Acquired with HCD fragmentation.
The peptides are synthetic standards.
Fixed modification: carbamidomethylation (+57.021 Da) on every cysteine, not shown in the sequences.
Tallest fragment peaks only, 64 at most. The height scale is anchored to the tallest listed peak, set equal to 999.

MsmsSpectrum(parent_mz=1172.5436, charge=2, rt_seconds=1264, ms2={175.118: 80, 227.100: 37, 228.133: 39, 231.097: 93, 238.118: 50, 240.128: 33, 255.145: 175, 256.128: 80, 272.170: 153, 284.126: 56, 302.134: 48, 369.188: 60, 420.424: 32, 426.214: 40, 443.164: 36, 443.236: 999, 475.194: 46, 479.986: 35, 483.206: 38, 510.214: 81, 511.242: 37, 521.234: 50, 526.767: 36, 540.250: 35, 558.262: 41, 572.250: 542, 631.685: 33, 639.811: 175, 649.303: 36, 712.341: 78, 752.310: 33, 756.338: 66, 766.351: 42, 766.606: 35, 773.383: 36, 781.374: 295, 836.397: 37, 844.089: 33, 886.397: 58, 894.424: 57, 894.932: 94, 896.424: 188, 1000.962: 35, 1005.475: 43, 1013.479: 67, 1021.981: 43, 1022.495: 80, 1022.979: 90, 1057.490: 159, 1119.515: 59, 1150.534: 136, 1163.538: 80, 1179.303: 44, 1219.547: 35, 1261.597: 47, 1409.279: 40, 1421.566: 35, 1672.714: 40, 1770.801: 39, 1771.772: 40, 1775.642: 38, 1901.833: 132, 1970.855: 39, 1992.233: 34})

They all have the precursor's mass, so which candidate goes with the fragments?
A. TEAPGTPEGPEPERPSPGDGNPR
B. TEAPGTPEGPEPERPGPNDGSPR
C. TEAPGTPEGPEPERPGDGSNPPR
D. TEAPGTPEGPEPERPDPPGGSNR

Candidate A, TEAPGTPEGPEPERPSPGDGNPR.

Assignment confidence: almost certain
Identified fragments: {"y4": 443.236, "y15^2": 781.374, "y9": 896.424, "y2-NH3": 255.145, "y12^2": 639.811, "y21^2": 1057.490, "y2": 272.170, "b19": 1901.833, "y17^2 13C": 894.932, "b2": 231.097, "b12": 1163.538, "y1": 175.118, "PGT internal": 256.128, "y7": 712.341, "y20-NH3^2": 1013.479, "y3-NH3": 369.188, "y17^2": 894.424, "b3-H2O": 284.126, "PGT-H2O internal": 238.118, "b3": 302.134, "y12-NH3": 1261.597, "y20^2": 1021.981, "y5": 558.262, "y4-NH3": 426.214, "y17-NH3": 1770.801, "y5-H2O": 540.250}